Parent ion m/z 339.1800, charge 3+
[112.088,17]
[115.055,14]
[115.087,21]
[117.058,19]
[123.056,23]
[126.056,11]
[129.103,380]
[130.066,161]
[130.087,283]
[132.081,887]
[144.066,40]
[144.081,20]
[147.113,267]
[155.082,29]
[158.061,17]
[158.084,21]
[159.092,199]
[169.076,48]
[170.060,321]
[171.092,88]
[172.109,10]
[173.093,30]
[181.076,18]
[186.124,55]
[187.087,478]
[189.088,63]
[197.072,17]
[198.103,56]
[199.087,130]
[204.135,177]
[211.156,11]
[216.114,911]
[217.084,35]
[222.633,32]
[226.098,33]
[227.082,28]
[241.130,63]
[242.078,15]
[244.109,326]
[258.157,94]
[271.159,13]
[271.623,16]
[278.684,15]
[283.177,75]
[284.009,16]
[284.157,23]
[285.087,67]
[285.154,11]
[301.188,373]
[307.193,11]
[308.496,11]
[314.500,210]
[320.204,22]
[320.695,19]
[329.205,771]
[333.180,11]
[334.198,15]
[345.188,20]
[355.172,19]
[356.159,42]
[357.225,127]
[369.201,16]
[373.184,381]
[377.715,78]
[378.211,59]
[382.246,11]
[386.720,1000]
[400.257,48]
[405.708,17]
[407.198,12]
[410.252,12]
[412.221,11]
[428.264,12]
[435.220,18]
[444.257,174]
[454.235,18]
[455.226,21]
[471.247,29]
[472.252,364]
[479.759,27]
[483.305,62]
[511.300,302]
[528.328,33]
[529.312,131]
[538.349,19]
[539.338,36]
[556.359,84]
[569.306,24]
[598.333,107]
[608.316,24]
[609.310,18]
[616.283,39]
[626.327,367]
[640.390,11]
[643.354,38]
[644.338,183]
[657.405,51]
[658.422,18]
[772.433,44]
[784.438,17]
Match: GWDTRVPGK
Match probability: 90%
Not ruled out: none found
Modified residues: none | Monoisotopic mass: 1014.5247 Da | Mass error: -6.4 ppm | Bonds covered: 8 of 8 | Organism: Homo sapiens | Neutral mass: 1014.518 Da | Residues whose order the peaks leave open: none
What each peak is: 386.720 y7^2+, 216.114 a2, 329.205 y6^2+, 373.184 int DTR, 129.103 y1-18, 301.188 y3, 472.252 int DTRV, 244.109 b2, 130.087 y1-17, 147.113 y1, 159.092 imm W, 204.135 y2, 357.225 int TRV, 258.157 int TR, 556.359 y5, 377.715 y7-18^2+, 283.177 y3-18, 189.088 int DT-28, 186.124 y2-18, 657.405 y6, 400.257 y4, 772.433 y7, 616.283 b5, 217.084 int DT, 226.098 b2-18, 471.247 y8-17^2+, 155.082 int PG, 479.759 y8^2+, 320.204 y6-18^2+, 320.695 y6-17^2+, 355.172 int DTR-18, 435.220 b8^2+, 112.088 imm R-17, 278.684 y5^2+, 410.252 int RVPG, 382.246 y4-18, 333.180 parent-18^3+

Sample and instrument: The sample was taken from Homo sapiens. The digest was prepared with trypsin. The spectra were recorded with HCD fragmentation.